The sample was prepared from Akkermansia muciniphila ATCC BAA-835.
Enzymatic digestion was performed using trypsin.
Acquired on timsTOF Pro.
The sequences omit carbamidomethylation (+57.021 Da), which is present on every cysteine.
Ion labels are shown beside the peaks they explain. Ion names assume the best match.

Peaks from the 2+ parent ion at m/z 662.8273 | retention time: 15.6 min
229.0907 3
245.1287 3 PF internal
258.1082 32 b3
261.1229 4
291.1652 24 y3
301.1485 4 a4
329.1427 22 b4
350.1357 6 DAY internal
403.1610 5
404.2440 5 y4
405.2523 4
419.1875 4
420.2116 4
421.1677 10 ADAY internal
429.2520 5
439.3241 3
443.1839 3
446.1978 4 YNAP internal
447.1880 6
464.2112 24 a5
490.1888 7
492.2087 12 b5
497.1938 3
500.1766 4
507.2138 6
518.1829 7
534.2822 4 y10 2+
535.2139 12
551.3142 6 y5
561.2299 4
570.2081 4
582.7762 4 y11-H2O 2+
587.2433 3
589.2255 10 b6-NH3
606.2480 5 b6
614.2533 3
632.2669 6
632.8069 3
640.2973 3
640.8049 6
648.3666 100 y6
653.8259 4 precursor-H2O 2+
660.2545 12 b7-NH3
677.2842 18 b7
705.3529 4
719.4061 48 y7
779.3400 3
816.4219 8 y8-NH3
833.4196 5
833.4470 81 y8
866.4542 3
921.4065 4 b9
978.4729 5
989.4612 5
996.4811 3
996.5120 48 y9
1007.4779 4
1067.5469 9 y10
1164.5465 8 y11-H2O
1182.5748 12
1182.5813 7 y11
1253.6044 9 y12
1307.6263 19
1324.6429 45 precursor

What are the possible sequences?
AADAYNAPFISGK
How sure: 0.99